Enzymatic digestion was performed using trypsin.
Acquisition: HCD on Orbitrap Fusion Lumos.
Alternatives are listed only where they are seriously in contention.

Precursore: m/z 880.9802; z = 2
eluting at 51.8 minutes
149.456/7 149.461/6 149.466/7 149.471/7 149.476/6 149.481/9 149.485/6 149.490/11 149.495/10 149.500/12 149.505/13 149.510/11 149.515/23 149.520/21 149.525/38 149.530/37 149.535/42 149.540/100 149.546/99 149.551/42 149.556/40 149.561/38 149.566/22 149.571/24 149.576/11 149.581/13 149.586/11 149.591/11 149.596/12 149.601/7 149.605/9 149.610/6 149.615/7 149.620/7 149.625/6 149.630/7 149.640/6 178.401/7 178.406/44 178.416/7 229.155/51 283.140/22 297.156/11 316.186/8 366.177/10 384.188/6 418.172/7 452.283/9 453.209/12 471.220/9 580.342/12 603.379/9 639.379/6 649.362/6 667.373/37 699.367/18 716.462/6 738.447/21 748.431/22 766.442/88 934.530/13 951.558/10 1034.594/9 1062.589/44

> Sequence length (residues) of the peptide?
Its length is 14 residues.

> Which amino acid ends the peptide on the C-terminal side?
L/I, that is, leucine or isoleucine.

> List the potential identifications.
(tmtpro)-FQSVPAQPGQTSPL
Certainty: almost certain

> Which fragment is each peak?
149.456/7 [unknown] 149.461/6 [unknown] 149.466/7 [unknown] 149.471/7 [unknown] 149.476/6 [unknown] 149.481/9 [unknown] 149.485/6 [unknown] 149.490/11 [unknown] 149.495/10 [unknown] 149.500/12 [unknown] 149.505/13 [unknown] 149.510/11 [unknown] 149.515/23 [unknown] 149.520/21 [unknown] 149.525/38 [unknown] 149.530/37 [unknown] 149.535/42 [unknown] 149.540/100 [unknown] 149.546/99 [unknown] 149.551/42 [unknown] 149.556/40 [unknown] 149.561/38 [unknown] 149.566/22 [unknown] 149.571/24 [unknown] 149.576/11 [unknown] 149.581/13 [unknown] 149.586/11 [unknown] 149.591/11 [unknown] 149.596/12 [unknown] 149.601/7 [unknown] 149.605/9 [unknown] 149.610/6 [unknown] 149.615/7 [unknown] 149.620/7 [unknown] 149.625/6 [unknown] 149.630/7 [unknown] 149.640/6 [unknown] 178.401/7 [unknown] 178.406/44 [unknown] 178.416/7 [unknown] 229.155/51 [y2] 283.140/22 [int QPG] 297.156/11 [int PAQ] 316.186/8 [y3] 366.177/10 [unknown] 384.188/6 [int PGQT] 418.172/7 [unknown] 452.283/9 [b1] 453.209/12 [unknown] 471.220/9 [int PGQTS] 580.342/12 [b2] 603.379/9 [unknown] 639.379/6 [a3] 649.362/6 [b3-H2O] 667.373/37 [b3] 699.367/18 [y7] 716.462/6 [unknown] 738.447/21 [a4] 748.431/22 [b4-H2O] 766.442/88 [b4] 934.530/13 [b6] 951.558/10 [unknown] 1034.594/9 [a7] 1062.589/44 [b7]

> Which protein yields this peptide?
Clathrin heavy chain 1 (CLTC, Q00610), residues 401 to 414.